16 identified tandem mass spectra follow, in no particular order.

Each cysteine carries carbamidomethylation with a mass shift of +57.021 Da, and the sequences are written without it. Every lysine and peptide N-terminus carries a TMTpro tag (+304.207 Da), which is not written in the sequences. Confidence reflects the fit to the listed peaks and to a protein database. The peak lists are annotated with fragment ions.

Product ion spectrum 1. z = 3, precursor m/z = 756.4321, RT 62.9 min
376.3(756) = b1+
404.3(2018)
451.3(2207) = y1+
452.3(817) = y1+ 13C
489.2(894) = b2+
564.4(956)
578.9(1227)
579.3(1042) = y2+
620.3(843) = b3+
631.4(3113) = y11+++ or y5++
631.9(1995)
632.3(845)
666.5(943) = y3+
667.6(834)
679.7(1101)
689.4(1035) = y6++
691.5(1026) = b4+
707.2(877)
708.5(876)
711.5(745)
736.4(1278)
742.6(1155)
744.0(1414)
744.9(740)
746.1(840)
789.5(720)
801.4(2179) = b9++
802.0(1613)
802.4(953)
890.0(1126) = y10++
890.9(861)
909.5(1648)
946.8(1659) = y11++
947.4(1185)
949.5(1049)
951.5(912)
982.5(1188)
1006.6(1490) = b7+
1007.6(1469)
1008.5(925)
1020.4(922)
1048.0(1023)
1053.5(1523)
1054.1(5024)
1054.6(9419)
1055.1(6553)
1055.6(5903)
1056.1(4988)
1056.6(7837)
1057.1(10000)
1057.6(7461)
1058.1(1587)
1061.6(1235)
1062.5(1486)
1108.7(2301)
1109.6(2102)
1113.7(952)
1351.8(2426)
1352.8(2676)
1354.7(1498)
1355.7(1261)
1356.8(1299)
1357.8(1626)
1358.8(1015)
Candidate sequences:
- ALMAAEDKYSQK (90%)
Mods: only the fixed ones; Measured neutral mass: 2266.274 Da; Stretches of unproven order: A5-E6, K8-Y9

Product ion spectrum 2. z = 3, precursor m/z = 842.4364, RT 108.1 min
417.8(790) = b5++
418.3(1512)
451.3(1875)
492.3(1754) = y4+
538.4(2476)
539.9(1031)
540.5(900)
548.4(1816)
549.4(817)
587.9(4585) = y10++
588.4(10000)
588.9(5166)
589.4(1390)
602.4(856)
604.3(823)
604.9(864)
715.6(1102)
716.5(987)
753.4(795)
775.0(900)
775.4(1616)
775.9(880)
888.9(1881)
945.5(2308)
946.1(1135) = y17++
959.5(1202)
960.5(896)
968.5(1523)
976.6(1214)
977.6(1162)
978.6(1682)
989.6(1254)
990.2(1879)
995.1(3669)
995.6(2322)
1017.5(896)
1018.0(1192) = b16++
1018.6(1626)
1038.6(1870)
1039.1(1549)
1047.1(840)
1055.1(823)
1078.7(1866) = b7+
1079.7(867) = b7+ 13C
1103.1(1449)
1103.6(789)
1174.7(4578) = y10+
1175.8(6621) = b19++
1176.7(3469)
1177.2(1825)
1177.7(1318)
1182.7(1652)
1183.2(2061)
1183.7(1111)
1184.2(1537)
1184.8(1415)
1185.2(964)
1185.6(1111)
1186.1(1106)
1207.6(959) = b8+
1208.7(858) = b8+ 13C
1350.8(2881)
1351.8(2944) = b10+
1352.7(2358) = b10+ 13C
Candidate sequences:
- MQAQAMLEGSPQLNMVGLFR (90%)
Mods: only the fixed ones; Measured neutral mass: 2524.287 Da; Stretches of unproven order: M1-A3, Q4-A5, M6-L7, G9-S10, P11-V16, G17-F19

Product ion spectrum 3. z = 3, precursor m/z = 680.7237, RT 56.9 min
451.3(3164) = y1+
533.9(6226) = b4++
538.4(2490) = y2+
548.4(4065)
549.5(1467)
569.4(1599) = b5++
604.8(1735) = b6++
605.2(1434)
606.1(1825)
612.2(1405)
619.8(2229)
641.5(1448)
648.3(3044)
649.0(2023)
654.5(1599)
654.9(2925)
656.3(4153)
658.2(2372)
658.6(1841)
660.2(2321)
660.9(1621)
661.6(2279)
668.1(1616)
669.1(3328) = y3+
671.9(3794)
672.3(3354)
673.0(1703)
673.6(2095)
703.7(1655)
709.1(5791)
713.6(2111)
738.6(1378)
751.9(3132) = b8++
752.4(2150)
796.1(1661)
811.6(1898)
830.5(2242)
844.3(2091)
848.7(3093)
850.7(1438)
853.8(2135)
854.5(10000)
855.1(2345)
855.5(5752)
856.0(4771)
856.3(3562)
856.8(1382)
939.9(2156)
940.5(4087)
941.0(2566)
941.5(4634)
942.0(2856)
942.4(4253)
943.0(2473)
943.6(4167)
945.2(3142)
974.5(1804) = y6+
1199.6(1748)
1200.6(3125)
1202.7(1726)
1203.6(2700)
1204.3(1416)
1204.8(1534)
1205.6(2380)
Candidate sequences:
- KDVDAAYMSK (90%)
Mods: only the fixed ones; Measured neutral mass: 2039.149 Da; Stretches of unproven order: K1-D4

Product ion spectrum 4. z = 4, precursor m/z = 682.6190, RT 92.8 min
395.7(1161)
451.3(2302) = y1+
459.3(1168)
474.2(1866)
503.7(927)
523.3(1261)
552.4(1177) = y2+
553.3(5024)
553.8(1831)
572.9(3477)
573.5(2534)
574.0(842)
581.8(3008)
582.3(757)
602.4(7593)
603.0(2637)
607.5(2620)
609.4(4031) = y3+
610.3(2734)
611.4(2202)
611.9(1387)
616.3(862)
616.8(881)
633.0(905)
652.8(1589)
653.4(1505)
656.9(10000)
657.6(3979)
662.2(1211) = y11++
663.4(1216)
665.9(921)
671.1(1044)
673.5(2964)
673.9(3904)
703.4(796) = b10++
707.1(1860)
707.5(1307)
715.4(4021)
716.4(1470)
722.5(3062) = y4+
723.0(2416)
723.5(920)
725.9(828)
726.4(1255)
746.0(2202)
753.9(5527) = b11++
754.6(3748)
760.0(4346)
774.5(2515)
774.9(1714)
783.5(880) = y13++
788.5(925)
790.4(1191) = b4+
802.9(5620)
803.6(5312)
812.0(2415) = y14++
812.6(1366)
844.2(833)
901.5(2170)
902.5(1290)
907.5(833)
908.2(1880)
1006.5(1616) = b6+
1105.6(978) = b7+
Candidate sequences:
- EIGWTDVGGWTGQGGSILGTK (99%)
Mods: only the fixed ones; Measured neutral mass: 2726.447 Da; Stretches of unproven order: E1-W4, T5-D6, G9-W10, G12-I17

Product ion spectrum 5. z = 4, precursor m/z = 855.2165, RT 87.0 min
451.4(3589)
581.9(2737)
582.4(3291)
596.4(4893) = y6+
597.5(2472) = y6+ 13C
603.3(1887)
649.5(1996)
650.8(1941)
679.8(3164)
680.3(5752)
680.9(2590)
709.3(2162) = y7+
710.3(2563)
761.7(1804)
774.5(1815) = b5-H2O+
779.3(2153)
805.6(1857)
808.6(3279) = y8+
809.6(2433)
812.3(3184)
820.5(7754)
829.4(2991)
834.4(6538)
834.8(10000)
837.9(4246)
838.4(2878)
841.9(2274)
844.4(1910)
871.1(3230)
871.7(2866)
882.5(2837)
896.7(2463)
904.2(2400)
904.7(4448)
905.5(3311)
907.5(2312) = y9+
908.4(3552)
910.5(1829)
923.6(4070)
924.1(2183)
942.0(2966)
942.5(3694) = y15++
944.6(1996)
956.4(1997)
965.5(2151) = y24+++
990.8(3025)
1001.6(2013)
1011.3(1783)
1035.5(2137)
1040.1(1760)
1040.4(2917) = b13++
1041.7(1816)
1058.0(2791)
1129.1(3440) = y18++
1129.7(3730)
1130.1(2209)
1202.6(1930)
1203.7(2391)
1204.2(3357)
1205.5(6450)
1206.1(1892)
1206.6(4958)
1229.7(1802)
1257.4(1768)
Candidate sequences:
- GYLGPEQLPDCLKGCDVVVIPAGVPR (90%)
Mods: only the fixed ones; Measured neutral mass: 3416.837 Da; Stretches of unproven order: G1-Y2, L3-L8, P9-C11, L12-K13, G14-V17, P21-R26

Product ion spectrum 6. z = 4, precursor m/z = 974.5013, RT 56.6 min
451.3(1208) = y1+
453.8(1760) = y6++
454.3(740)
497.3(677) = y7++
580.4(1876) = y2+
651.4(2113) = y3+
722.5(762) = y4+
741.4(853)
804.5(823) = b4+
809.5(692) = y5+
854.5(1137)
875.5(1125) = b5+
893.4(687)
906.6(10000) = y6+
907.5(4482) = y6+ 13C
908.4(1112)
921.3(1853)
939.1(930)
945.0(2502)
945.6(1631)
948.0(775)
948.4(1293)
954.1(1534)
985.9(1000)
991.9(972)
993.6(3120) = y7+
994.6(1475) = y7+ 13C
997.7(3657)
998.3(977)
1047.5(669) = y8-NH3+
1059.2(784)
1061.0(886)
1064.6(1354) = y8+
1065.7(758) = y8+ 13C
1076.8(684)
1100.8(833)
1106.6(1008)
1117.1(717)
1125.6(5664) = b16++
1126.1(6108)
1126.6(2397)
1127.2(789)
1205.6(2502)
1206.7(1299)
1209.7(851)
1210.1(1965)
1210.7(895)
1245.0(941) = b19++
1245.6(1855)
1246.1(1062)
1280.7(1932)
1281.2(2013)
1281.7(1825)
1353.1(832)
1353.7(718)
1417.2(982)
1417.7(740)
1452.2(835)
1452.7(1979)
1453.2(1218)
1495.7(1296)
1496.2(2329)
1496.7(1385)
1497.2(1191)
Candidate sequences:
- EELQANGSAPAADKEEPAAAGSGAASPSAAEK (90%)
Mods: only the fixed ones; Measured neutral mass: 3893.976 Da; Stretches of unproven order: E1-Q4, N6-E16, P17-A19, A20-A24

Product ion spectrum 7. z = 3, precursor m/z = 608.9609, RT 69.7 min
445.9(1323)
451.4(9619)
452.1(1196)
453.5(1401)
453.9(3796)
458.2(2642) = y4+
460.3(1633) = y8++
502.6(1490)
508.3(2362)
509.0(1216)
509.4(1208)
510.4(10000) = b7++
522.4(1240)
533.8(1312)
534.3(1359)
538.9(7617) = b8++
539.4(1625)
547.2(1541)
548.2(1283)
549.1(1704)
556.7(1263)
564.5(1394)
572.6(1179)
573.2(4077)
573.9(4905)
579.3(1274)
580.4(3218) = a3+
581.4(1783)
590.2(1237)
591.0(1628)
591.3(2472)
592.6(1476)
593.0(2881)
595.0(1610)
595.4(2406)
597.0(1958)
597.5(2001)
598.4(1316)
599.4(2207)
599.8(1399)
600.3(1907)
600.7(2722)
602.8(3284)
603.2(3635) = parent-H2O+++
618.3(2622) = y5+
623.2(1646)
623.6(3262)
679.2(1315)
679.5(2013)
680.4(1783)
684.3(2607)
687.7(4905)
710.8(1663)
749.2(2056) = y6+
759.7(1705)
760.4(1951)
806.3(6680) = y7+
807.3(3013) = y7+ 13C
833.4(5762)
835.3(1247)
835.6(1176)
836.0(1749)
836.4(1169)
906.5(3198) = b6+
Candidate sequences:
- GMDQGLLGMCPGER (90%)
Mods: only the fixed ones; Measured neutral mass: 1823.861 Da; Stretches of unproven order: G1-L6, P11-R14

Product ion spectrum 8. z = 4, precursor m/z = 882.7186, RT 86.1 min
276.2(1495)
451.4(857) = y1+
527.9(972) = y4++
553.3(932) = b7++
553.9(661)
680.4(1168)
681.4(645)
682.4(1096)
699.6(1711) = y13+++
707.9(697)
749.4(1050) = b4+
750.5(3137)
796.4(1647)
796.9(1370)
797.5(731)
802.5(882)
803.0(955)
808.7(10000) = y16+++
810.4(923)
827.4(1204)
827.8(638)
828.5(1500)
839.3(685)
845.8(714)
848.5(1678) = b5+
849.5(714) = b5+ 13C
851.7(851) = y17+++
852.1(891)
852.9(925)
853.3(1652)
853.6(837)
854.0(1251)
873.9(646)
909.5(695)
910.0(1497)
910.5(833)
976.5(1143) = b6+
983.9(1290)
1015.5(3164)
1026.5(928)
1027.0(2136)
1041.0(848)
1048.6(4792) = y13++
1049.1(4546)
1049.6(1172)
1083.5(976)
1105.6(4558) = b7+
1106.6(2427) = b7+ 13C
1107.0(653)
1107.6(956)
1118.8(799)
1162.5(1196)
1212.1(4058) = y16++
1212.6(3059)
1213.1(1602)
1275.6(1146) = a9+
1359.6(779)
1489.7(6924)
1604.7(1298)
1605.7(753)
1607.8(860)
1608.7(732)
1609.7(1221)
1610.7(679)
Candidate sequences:
- IESDVQEPTEPEDDLDIMLGNKK (90%)
Mods: only the fixed ones; Measured neutral mass: 3526.845 Da; Stretches of unproven order: I1-D4, P8-E10, P11-L19, G20-K22

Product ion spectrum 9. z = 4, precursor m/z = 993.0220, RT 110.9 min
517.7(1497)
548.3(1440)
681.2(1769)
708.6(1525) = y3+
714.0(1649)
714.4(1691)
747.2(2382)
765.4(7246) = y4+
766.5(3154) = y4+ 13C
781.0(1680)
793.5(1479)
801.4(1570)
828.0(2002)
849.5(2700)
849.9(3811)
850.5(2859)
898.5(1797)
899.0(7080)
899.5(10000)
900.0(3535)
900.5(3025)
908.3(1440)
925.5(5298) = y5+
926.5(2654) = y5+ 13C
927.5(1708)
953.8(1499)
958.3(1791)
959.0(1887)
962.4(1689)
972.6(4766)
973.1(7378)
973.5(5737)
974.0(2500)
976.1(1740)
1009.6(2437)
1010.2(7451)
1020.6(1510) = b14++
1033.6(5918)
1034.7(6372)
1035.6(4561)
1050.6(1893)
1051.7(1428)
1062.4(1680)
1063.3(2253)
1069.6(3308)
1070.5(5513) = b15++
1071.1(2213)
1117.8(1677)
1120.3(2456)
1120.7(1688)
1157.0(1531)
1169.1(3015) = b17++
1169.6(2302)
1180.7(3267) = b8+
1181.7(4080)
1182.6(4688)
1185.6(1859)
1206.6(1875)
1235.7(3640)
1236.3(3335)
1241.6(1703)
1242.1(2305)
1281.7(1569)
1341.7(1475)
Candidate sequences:
- TAFQEALDAAGDKLVVVDFSATWCGPCK (90%)
Mods: only the fixed ones; Measured neutral mass: 3968.059 Da; Stretches of unproven order: T1-D8, A9-L14, D18-W23, P26-K28

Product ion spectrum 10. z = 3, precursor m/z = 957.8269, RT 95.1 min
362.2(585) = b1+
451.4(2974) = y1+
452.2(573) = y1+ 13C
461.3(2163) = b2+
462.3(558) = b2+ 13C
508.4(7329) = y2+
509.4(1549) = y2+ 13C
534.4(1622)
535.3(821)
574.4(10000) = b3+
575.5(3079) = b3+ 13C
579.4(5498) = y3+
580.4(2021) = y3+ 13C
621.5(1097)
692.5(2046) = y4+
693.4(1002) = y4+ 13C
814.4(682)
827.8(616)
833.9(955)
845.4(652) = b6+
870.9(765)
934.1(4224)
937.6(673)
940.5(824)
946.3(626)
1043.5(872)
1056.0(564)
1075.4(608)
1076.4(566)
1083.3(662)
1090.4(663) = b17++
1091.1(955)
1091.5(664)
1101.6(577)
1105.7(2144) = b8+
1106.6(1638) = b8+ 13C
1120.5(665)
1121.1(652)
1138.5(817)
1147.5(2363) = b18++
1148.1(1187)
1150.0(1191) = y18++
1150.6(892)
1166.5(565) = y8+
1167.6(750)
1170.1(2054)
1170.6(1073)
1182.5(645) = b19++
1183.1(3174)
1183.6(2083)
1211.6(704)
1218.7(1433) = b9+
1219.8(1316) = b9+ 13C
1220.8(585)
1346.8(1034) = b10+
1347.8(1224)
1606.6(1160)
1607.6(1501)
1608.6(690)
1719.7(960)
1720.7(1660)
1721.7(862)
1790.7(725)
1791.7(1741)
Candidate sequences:
- GVIPSSLFLQDDEDDDELAGK (99%)
Mods: only the fixed ones; Measured neutral mass: 2870.459 Da; Stretches of unproven order: P4-S6, L7-F8, D11-E13, D14-E17

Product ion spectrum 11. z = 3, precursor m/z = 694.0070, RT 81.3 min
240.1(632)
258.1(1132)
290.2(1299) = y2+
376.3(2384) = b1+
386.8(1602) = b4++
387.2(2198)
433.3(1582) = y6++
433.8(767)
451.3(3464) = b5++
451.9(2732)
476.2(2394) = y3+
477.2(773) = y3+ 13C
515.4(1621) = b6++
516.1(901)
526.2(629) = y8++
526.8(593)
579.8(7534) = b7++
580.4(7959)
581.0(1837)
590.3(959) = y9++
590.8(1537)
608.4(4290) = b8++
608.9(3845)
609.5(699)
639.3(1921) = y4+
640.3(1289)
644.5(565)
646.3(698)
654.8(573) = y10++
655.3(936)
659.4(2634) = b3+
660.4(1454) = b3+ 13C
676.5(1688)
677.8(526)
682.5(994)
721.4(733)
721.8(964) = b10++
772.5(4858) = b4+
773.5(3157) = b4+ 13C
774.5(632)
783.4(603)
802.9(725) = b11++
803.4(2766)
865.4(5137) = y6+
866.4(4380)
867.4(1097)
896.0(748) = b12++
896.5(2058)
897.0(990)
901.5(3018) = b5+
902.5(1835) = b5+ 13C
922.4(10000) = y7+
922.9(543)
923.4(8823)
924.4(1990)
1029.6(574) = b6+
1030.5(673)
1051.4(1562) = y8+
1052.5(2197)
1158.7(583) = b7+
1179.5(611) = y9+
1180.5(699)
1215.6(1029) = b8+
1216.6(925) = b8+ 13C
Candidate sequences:
- APWIEQEGPEYWDR (99%)
Mods: only the fixed ones; Measured neutral mass: 2078.999 Da; Stretches of unproven order: P2-W3, P9-E10, D13-R14

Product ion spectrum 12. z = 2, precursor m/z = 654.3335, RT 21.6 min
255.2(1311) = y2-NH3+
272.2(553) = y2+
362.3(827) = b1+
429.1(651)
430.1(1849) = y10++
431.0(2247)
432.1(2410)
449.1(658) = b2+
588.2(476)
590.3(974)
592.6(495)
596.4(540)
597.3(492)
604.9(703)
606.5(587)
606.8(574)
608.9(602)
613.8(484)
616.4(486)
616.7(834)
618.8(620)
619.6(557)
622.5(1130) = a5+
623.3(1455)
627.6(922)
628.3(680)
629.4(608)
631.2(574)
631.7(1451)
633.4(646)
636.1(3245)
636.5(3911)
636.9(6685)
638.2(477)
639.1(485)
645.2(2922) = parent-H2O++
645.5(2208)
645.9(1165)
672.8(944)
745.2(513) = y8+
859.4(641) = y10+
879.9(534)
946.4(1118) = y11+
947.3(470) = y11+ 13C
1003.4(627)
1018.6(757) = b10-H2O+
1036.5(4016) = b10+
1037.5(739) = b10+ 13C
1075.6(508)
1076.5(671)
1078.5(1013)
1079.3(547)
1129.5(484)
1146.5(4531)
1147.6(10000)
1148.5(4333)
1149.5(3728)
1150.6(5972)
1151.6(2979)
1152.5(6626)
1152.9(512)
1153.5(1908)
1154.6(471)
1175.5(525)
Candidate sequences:
- GSGGSGGGSQPR (90%)
Mods: only the fixed ones; Measured neutral mass: 1306.652 Da; Stretches of unproven order: S5-Q10, P11-R12

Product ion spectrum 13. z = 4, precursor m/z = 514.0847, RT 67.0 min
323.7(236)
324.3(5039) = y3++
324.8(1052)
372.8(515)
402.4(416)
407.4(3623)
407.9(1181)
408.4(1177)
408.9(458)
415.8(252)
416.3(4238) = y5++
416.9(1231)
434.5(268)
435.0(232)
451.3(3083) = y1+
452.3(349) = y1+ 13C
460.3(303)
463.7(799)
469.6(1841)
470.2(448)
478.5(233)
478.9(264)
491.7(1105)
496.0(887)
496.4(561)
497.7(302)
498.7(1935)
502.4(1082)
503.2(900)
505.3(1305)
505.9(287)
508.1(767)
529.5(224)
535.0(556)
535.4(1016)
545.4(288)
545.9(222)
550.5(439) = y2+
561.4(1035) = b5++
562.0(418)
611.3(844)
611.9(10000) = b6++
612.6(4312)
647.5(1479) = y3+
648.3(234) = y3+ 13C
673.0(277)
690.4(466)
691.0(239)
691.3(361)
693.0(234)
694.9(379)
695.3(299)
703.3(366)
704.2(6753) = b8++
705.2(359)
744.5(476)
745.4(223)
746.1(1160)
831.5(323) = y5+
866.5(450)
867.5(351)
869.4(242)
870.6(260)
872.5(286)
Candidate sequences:
- LKATVTPSPVK (98%)
Mods: only the fixed ones; Measured neutral mass: 2052.310 Da; Stretches of unproven order: L1-V5, P7-S8

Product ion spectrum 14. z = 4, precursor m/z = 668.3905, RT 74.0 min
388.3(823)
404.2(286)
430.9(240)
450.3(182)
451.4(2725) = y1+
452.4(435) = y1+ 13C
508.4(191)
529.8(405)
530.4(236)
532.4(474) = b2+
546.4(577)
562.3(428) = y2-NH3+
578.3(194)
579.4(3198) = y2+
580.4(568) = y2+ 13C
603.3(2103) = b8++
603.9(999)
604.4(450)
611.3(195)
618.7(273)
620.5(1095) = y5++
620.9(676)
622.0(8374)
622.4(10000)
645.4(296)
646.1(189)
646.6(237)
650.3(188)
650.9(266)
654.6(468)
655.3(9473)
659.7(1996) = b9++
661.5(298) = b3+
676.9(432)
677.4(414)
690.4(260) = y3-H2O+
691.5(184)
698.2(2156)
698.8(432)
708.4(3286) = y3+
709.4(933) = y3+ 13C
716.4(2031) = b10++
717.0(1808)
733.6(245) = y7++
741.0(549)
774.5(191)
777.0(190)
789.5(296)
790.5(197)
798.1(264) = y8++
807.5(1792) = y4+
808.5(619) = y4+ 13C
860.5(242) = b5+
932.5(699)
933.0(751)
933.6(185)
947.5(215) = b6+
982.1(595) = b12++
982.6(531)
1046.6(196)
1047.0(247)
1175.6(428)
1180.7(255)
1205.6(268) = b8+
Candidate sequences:
- LNEQASEEILKVEQK (99%)
Mods: only the fixed ones; Measured neutral mass: 2669.533 Da; Stretches of unproven order: L1-N2, Q4-A5

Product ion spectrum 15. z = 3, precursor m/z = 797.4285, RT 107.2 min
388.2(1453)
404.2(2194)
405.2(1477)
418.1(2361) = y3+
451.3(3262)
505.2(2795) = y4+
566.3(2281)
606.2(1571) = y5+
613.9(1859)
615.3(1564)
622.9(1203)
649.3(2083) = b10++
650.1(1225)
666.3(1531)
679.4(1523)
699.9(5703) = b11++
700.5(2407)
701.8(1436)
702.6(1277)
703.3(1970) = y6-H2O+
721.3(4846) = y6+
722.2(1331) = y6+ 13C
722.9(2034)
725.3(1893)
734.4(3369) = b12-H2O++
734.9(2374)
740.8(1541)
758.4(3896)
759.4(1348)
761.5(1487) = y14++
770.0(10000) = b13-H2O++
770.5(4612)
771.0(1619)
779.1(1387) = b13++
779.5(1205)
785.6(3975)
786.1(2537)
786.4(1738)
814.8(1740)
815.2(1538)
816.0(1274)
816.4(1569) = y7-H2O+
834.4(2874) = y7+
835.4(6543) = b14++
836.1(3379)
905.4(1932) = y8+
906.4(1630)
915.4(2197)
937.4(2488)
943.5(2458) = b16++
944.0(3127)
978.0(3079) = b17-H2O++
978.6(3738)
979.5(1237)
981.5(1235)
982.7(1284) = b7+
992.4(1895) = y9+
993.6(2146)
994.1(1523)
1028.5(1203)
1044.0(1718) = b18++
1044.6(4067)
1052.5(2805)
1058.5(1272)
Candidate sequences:
- APGIILLDEATSALDTSNER (90%)
Mods: only the fixed ones; Measured neutral mass: 2389.264 Da; Stretches of unproven order: A1-L6, D8-A10, E19-R20

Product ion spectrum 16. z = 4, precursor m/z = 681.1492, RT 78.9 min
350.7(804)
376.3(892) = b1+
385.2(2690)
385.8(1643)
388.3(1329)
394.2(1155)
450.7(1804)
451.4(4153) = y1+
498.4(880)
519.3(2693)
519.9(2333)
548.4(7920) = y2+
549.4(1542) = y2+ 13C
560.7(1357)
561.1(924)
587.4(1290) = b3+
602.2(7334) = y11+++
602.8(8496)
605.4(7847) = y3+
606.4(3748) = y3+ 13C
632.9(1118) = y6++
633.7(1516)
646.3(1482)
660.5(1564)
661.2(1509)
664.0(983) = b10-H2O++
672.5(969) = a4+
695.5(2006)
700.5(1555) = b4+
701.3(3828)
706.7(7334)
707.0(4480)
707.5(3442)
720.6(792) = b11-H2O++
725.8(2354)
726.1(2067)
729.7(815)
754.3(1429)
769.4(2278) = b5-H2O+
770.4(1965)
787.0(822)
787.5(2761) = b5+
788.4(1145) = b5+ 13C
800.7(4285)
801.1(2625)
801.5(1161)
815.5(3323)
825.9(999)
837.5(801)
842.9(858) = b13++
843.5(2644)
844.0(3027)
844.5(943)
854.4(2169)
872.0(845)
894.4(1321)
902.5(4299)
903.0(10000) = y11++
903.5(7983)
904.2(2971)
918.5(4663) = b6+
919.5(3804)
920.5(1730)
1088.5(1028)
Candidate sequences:
- APNISMPDVDLNLKGPK (99%)
Mods: only the fixed ones; Measured neutral mass: 2720.568 Da; Stretches of unproven order: P2-N3, P7-L11, N12-L13

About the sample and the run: The sample derives from Homo sapiens. OOPS (AGPC phase partition) interfaces and inputs solubilised in RapiGest, reduced, alkylated, trypsin digested, TMTpro labelled, high-pH reverse-phase fractionated; nano-LC C18 on Orbitrap Eclipse, DDA with TMT MS2/MS3. Conditions of this sample: material: cultured cells; mixed conditions: mesothelioma patient-derived cell lines 7T, 8T, 13T and healthy primary control cells. The peptides result from digestion with trypsin. The data were collected using CID fragmentation. MS2 resolution: low (0.5 m/z tolerance).